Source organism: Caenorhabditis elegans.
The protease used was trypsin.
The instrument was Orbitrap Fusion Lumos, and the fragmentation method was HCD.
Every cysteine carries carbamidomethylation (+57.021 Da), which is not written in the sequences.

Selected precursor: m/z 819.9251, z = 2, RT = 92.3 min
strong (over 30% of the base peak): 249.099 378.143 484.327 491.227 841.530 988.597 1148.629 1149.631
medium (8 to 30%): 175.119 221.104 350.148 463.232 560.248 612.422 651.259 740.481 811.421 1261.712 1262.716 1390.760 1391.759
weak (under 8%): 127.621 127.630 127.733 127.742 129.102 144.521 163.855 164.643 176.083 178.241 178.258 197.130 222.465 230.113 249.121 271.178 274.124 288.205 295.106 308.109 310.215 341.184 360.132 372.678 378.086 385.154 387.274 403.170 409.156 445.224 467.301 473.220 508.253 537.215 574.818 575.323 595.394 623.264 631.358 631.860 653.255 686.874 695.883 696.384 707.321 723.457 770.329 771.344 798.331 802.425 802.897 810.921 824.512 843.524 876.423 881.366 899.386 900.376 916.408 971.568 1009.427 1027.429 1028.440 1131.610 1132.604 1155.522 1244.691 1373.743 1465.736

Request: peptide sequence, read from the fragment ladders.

Precursor m/z 819.9251, charge 2+, neutral mass 1637.836 Da.

y series read C-terminus first; origin at water plus a proton (19.018):
y1 175.119: +156.101 = R
y2 288.205: +113.086 = L/I
y3 387.274: +99.069 = V
y4 484.327: +97.053 = P
y5 612.422: +128.095 = K
y6 740.481: +128.059 = Q
y7 841.530: +101.049 = T
y8 988.597: +147.067 = F
y9 1148.629: +160.032 = C(+57.02)
y10 1261.712: +113.083 = L/I
y11 1390.760: +129.048 = E
Interval from the last y ion to the full peptide (MH+): 248.08 = a gap that may be M(+15.99) + T (this step gives no order)

The b-ion series, read from the N-terminus, with a start of 1.007 (one proton):
b2 249.099: +248.092 = a gap that may be M(+15.99) + T (this step gives no order)
b3 378.143: +129.044 = E
b4 491.227: +113.084 = L/I
b5 651.259: +160.032 = C(+57.02)
b6 798.331: +147.072 = F
b8 1027.429: +229.098 = a gap that may be Q + T (this step gives no order)
b9 1155.522: +128.093 = K

The steps fix {248.092}ELCFTQKPVLR, where a mass stands for residues that they leave open. L is written for L/I.

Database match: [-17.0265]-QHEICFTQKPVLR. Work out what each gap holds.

- [-17.0265]-QH: calculated 248.091, observed 248.092
The whole peptide comes to 1637.835 Da, against 1637.836 measured.

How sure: 99%
Peak labels: 175.119 -> y1 | 288.205 -> y2 | 387.274 -> y3 | 484.327 -> y4 | 612.422 -> y5 | 740.481 -> y6 | 841.530 -> y7 | 988.597 -> y8 | 1148.629 -> y9 | 574.818 -> y9^2+ | 1261.712 -> y10 | 631.358 -> y10^2+ | 1390.760 -> y11 | 695.883 -> y11^2+ | 249.099 -> b2 | 378.143 -> b3 | 491.227 -> b4 | 651.259 -> b5 | 798.331 -> b6 | 1027.429 -> b8 | 1155.522 -> b9 | 271.178 -> y2-NH3 | 467.301 -> y4-NH3 | 595.394 -> y5-NH3 | 723.457 -> y6-NH3 | 971.568 -> y8-NH3 | 1131.610 -> y9-NH3 | 1244.691 -> y10-NH3 | 1373.743 -> y11-NH3 | 686.874 -> y11-H2O^2+ | 360.132 -> b3-H2O | 473.220 -> b4-H2O | 881.366 -> b7-H2O | 1009.427 -> b8-H2O | 221.104 -> a2 | 350.148 -> a3 | 463.232 -> a4 | 623.264 -> a5 | 770.329 -> a6 | 810.921 -> precursor-H2O^2+ | 811.421 -> precursor-NH3^2+ | 197.130 -> internal PV | 230.113 -> internal TQ | 274.124 -> internal IC | 308.109 -> internal CF | 310.215 -> internal PVL | 409.156 -> internal CFT | 537.215 -> internal CFTQ | 575.323 -> y9^2+ M+1 | 631.860 -> y10^2+ M+1 | 696.384 -> y11^2+ M+1 | 1132.604 -> y9-NH3 M+1 | 1149.631 -> y9 M+1 | 1262.716 -> y10 M+1